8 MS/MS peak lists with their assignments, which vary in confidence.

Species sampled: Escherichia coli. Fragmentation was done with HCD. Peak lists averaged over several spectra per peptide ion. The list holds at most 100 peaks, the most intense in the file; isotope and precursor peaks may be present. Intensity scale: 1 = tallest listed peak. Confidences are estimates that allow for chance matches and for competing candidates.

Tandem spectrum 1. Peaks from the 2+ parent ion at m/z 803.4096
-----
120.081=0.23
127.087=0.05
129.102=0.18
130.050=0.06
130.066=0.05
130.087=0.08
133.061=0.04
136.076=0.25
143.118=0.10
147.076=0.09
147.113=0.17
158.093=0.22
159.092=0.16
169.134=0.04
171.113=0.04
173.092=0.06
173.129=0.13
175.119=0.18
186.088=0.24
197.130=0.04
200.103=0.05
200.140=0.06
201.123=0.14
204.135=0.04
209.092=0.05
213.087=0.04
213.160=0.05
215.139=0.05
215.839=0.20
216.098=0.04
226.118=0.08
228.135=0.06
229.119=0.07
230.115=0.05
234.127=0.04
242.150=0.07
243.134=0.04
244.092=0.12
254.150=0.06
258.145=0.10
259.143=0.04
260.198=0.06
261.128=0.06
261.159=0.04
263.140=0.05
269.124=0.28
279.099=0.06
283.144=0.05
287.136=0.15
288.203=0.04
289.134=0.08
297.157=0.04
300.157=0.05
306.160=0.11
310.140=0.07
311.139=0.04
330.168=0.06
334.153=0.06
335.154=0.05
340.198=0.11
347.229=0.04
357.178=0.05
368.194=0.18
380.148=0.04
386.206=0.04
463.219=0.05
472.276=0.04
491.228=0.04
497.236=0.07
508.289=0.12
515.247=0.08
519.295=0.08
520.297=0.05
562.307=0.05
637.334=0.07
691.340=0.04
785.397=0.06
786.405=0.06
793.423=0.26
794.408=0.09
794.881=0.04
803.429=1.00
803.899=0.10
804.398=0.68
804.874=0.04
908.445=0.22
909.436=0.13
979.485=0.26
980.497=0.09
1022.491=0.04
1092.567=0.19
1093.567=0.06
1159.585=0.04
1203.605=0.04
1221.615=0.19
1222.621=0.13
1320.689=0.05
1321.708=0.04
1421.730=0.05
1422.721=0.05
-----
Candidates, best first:
  (prop)-GATVELADGVEGYLR - 99%
Chemical formula: C70H112N18O25
Explained peaks: immonium Y 136.076, y1-NH3 158.093, y1 175.119, int(ADG) 244.092, a3 258.145, y2 288.203, int(LAD) 300.157, int(TVE) 330.168, int(LADG) 357.178, int(EGYL) 463.219, y4 508.289, y5 637.334, y7 793.423, parent-H2O^2 794.408, y8 908.445, y8 M+1 909.436, y9 979.485, y9 M+1 980.497, y10 1092.567, y10 M+1 1093.567, y11-H2O 1203.605, y11 1221.615, y11 M+1 1222.621, y12 1320.689, y12 M+1 1321.708, y13 1421.730, y13 M+1 1422.721

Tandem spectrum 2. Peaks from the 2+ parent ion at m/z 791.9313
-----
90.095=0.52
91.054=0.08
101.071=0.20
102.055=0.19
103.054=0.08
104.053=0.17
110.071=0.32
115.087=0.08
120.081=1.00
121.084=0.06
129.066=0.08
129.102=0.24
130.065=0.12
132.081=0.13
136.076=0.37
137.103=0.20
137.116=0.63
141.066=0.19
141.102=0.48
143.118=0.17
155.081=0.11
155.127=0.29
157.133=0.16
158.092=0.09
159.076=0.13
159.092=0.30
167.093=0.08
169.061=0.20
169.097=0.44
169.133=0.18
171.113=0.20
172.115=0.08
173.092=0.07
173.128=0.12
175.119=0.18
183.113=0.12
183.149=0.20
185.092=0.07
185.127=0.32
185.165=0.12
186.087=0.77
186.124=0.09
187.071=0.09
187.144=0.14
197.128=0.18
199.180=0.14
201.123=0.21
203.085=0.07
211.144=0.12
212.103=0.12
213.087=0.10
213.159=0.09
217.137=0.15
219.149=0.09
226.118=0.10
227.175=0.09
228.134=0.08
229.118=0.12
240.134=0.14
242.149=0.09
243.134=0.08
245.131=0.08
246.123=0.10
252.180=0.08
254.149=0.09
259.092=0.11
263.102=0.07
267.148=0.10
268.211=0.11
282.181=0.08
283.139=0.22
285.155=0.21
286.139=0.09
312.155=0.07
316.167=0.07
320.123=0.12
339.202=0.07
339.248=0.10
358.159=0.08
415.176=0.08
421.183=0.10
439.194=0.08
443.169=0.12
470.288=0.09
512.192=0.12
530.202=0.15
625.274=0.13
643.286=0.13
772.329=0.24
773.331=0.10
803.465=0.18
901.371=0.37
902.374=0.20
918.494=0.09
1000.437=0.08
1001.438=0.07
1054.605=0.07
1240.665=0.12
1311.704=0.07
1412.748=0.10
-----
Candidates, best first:
  GITAGEK(+8)DFSTLVAR(+10) - 90%
Chemical formula: C56[13C]12H113N13[15N]6O23
Explained peaks: immonium E 102.055, immonium F 120.081, immonium F M+1 121.084, a2 143.118, b2 171.113, y1 185.127, b3-H2O 254.149, y7 803.465, y8 918.494, y9 1054.605, y11 1240.665, y12 1311.704, y13 1412.748

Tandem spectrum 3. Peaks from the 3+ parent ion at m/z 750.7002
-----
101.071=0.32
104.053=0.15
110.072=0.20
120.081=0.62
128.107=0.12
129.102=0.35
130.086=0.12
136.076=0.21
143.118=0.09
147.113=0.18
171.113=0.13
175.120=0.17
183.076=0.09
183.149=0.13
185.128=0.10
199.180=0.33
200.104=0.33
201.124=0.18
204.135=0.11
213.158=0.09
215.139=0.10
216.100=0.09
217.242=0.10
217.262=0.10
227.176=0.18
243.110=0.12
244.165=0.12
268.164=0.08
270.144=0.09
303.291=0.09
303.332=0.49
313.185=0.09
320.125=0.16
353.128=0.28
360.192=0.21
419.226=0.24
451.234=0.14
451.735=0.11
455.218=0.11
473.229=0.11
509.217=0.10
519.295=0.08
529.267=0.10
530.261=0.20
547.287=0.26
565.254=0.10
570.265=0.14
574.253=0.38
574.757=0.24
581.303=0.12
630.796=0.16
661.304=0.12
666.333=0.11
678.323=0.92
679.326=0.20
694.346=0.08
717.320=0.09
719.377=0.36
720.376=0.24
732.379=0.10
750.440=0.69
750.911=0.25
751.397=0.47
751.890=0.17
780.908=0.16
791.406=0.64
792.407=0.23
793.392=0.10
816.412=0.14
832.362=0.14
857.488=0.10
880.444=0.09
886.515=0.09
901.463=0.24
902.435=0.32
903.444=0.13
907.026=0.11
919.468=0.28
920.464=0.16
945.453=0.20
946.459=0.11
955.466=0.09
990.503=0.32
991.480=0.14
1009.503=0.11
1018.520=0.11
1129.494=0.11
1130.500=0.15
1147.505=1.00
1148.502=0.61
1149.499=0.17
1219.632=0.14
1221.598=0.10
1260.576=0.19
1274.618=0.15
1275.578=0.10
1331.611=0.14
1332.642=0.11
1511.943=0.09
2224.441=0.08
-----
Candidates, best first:
  (ac)-LNYHFDISDIAQLMQNTGK - 99%
Chemical formula: C99H152N26O32S
Explained peaks: immonium Q 101.071, immonium M 104.053, immonium H 110.072, immonium F 120.081, a1 128.107, y1-H2O 129.102, y1-NH3 130.086, immonium Y 136.076, y1 147.113, int(IA) 185.128, int(AQ) 200.104, int(IS) 201.124, y2 204.135, int(NT) 216.100, int(QN) 243.110, b2 270.144, int(IAQ) 313.185, y4 419.226, y8-H2O^2 451.234, y8-H2O^2 M+1 451.735, b7^2 473.229, y5-H2O 529.267, y5-NH3 530.261, y5 547.287, b9-H2O^2 565.254, b4 570.265, b9^2 574.253, b9^2 M+1 574.757, b10^2 630.796, y6-NH3 661.304, y6 678.323, y6 M+1 679.326, y7 791.406, y7 M+1 792.407, b6 832.362, y8-H2O 901.463, y8-NH3 902.435, y8-NH3 M+1 903.444, y8 919.468, y8 M+1 920.464, b7 945.453, b7 M+1 946.459, y9 990.503, b9-H2O 1129.494, b9-H2O M+1 1130.500, b9 1147.505, b9 M+1 1148.502, b9 M+2 1149.499, b10 1260.576, b11 1331.611

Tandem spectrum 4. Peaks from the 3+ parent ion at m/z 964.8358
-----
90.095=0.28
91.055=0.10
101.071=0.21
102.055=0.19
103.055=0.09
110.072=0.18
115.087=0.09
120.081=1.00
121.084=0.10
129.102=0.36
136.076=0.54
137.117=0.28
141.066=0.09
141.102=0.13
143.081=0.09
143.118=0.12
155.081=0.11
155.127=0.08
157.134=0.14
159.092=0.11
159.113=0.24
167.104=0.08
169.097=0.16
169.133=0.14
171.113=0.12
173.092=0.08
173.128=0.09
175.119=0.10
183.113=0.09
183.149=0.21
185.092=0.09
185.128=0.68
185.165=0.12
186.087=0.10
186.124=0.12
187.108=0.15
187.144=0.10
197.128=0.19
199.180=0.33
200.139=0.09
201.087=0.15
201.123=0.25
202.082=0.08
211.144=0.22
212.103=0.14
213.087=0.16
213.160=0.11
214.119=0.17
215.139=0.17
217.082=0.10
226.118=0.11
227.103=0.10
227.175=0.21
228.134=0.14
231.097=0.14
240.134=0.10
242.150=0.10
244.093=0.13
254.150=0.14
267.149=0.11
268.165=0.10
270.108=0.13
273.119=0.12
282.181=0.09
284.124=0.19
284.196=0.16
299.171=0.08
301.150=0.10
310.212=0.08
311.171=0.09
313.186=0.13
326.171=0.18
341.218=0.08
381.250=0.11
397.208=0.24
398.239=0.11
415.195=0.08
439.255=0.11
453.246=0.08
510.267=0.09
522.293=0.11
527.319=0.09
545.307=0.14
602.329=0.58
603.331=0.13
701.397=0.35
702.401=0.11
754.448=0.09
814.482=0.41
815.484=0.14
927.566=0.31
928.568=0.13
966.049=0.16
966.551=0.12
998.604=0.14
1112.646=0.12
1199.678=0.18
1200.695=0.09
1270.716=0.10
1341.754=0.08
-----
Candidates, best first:
  GPGEVTIIDLDLSRYNAIASRFAEER - 40%
  SVNDVKADEQILDIGDASAQELAEILK(+8) - 20%
  another sequence or form - 40%
More than one sequence is compatible with the scan.
Explained peaks for the first candidate: immonium E 102.055, immonium F 120.081, immonium F M+1 121.084, immonium Y 136.076, b2 155.081, y1 175.119, b3 212.103, y5^2 326.171, y3-H2O 415.195

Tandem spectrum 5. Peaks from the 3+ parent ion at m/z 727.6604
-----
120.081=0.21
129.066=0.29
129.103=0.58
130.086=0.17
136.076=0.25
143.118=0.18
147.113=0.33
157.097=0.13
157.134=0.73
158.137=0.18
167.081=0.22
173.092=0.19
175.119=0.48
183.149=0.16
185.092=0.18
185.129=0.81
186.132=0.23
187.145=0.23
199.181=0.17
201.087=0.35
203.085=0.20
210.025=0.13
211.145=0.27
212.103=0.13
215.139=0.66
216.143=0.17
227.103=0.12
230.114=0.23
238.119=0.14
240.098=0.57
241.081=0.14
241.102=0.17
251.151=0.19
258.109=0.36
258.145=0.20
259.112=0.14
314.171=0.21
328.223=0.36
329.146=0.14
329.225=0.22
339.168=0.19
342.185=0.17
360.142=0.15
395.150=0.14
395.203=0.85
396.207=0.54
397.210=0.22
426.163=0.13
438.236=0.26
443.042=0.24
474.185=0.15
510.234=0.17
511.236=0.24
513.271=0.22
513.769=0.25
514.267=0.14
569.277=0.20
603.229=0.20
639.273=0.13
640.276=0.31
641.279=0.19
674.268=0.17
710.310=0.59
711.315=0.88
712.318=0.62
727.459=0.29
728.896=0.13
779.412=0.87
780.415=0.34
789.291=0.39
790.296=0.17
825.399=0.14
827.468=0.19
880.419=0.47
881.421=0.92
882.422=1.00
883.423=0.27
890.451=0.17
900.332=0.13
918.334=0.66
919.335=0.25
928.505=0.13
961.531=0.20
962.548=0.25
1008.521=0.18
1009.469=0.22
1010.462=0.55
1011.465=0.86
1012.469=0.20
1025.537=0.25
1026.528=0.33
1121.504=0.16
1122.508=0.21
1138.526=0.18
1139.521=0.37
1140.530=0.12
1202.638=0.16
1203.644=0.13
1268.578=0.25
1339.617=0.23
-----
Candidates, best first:
  (fo)-HGHNEADEPSATQPLMYQK - 99%
Chemical formula: C92H137N27O33S
Explained peaks: y1-H2O 129.103, y1-NH3 130.086, immonium Y 136.076, y1 147.113, y2-NH3 258.145, b3 360.142, b7^2 395.150, y3 438.236, b4 474.185, y4 569.277, b5 603.229, b6 674.268, y6 779.412, y6 M+1 780.415, b7 789.291, b7 M+1 790.296, y7-NH3 890.451, b8-H2O 900.332, b8 918.334, b8 M+1 919.335, y8 1008.521

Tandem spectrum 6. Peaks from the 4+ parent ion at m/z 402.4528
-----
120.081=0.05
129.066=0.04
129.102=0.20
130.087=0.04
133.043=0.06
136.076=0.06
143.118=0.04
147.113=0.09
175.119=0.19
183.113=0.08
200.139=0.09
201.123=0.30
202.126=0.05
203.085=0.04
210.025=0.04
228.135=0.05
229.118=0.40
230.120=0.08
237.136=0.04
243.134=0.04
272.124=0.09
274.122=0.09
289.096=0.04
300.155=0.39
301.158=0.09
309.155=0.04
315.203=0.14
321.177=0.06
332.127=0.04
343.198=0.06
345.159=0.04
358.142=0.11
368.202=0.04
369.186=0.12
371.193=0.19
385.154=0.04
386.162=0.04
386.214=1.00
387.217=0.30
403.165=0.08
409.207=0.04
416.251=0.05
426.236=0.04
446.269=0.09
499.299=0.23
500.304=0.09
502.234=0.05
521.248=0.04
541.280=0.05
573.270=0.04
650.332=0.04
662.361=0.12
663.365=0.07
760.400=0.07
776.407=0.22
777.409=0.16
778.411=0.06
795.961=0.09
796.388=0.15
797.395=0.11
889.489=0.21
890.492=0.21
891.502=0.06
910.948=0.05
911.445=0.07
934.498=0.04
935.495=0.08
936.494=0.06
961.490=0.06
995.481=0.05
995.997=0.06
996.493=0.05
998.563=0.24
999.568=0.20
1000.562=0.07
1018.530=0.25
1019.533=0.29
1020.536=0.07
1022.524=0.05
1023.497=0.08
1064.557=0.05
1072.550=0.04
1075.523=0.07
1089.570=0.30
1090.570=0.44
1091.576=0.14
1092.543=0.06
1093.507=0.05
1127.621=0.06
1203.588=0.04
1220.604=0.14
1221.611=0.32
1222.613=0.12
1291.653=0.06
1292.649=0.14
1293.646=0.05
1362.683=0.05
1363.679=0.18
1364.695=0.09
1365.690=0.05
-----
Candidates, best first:
  VEAAM(ox)AELNYIPNR - 99%
Chemical formula: C69H111N19O23S
Explained peaks: immonium Y 136.076, y1 175.119, int(LN-CO) 200.139, a2 201.123, a2 M+1 202.126, int(LN) 228.135, b2 229.118, b2 M+1 230.120, int(EL) 243.134, int(EAA) 272.124, b3 300.155, b3 M+1 301.158, a4 343.198, y3-H2O 368.202, y3-NH3 369.186, b4 371.193, y3 386.214, y3 M+1 387.217, y4 499.299, y4 M+1 500.304, y5 662.361, y5 M+1 663.365, y6 776.407, y6 M+1 777.409, y6 M+2 778.411, y7 889.489, y7 M+1 890.492, y7 M+2 891.502, y8 1018.530, y8 M+1 1019.533, y8 M+2 1020.536, y9-NH3 1072.550, y9 1089.570

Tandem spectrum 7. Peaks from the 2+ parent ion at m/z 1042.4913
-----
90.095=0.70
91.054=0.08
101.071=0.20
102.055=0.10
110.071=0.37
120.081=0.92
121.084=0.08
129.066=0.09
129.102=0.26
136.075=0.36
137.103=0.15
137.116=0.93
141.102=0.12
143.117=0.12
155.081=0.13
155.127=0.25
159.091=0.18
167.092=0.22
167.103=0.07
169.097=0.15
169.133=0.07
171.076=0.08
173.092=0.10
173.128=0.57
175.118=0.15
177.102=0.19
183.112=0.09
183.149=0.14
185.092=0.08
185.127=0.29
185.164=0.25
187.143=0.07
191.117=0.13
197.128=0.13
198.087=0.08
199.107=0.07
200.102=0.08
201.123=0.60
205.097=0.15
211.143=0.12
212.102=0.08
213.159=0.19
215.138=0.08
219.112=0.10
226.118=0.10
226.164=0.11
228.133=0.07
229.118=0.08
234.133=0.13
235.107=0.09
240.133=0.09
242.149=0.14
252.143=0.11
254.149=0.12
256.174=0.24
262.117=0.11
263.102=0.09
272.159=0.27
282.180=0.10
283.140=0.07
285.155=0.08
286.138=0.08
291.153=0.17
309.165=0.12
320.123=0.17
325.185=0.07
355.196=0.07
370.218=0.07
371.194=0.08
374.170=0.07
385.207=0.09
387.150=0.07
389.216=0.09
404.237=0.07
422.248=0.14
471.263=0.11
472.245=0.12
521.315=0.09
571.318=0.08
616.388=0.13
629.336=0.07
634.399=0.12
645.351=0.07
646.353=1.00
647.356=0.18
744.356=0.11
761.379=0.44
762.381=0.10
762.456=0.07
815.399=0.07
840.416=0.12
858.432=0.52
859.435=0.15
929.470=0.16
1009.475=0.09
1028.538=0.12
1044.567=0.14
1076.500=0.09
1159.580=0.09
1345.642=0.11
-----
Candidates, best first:
  TVAFN(deam)TN(deam)GEMVAPNGSIGFR - 25%
  TVAFNTN(deam)GEMVAPN(deam)GSIGFR - 20%
  TVAFN(deam)TNGEMVAPN(deam)GSIGFR - 10%
  another sequence or form - 45%
The doubt is over which residue is modified.
Explained peaks for the first candidate: immonium E 102.055, immonium F 120.081, immonium F M+1 121.084, a2 173.128, y1 175.118, b2-H2O 183.112, b2 201.123, b3-H2O 254.149, b3 272.159

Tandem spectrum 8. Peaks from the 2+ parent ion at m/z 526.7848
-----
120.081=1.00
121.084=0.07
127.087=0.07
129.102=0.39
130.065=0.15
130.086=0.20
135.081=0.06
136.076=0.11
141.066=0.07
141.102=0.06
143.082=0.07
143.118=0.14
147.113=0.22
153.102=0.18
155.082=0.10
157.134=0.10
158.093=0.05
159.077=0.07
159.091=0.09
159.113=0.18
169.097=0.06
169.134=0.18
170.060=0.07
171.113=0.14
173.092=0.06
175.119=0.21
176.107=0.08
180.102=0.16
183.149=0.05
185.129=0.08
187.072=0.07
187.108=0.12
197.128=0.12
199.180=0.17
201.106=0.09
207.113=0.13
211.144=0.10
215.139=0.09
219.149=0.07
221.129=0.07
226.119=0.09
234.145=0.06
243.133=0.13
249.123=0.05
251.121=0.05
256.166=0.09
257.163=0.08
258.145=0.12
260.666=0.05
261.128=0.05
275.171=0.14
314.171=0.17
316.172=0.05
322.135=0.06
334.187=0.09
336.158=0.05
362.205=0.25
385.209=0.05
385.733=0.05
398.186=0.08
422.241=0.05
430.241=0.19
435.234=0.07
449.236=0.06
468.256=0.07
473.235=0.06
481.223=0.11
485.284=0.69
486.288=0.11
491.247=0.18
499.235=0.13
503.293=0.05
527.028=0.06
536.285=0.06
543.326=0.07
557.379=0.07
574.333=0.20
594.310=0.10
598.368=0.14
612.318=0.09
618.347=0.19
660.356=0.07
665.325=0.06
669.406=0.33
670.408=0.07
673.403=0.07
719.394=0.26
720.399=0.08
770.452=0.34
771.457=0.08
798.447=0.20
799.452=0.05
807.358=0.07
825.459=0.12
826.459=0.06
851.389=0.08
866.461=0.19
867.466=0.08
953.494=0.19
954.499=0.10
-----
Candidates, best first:
  VSFTI(me)ESGAK - 99%
Chemical formula: C47H77N11O16
Explained peaks: immonium F 120.081, immonium F M+1 121.084, y1-H2O 129.102, y1-NH3 130.086, y1 147.113, a2 159.113, b2-H2O 169.097, b2 187.108, y3-H2O 257.163, y3-NH3 258.145, y3 275.171, int(SFT) 336.158, y4 362.205, y5-H2O 473.235, y5 491.247, y6 618.347, y7 719.394, y7 M+1 720.399, y8 866.461, y8 M+1 867.466, y9 953.494, y9 M+1 954.499